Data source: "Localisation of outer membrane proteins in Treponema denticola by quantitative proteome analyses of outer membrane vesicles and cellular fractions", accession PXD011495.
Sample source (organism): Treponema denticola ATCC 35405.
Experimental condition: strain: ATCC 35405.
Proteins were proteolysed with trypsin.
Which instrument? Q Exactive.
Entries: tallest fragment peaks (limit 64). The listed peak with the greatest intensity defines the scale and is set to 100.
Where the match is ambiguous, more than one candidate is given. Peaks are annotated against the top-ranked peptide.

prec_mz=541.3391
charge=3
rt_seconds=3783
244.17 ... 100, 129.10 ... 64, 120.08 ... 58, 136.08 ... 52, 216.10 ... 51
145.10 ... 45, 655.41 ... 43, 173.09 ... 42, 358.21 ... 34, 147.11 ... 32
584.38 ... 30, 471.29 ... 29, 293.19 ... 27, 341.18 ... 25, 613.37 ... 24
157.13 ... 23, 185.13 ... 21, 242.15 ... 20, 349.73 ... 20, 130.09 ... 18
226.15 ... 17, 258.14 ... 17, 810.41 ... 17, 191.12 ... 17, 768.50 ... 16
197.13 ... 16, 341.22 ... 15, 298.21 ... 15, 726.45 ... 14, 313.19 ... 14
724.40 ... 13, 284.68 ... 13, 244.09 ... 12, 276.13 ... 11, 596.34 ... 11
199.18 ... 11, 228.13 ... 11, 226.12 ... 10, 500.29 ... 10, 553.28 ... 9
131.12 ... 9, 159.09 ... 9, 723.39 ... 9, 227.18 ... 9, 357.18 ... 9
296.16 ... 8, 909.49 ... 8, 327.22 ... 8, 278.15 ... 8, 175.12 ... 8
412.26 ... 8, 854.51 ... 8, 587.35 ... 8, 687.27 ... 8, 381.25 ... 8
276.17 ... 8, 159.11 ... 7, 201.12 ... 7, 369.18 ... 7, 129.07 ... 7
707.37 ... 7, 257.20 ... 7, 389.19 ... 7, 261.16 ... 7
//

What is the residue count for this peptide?
14 amino acid residues.

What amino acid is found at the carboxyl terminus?
Lysine, written K.

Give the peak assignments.
147.11 y1 +K, 244.17 y2 +P, 358.21 y3 +N, 471.29 y4 +L, 584.38 y5 +I, 655.41 y6 +A, 768.50 y7 +L, 257.20 b2 +KK, 129.10 b2 2+, 500.29 b4 +NE, 613.37 b5 +I, 726.45 b6 +L, 854.51 b7 +Q, 130.09 y1-NH3, 226.15 y2-H2O, 341.18 y3-NH3, 596.34 b5-NH3, 298.21 int. LAI, 313.19 int. QLA, 341.22 int. ILN, 357.18 int. NEI, 412.26 int. AILN

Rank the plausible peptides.
KKNEILQLAILNPK (confidence 99%)

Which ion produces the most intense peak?
The ion observed at m/z 244.17 is y2. It represents the last 2 residues (PK), charge 1+.

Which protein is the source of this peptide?
FeS assembly ATPase SufC (sufC, Q73PX9), residues 150 to 163.

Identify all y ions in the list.
y1, y2, y3, y4, y5, y6 and y7.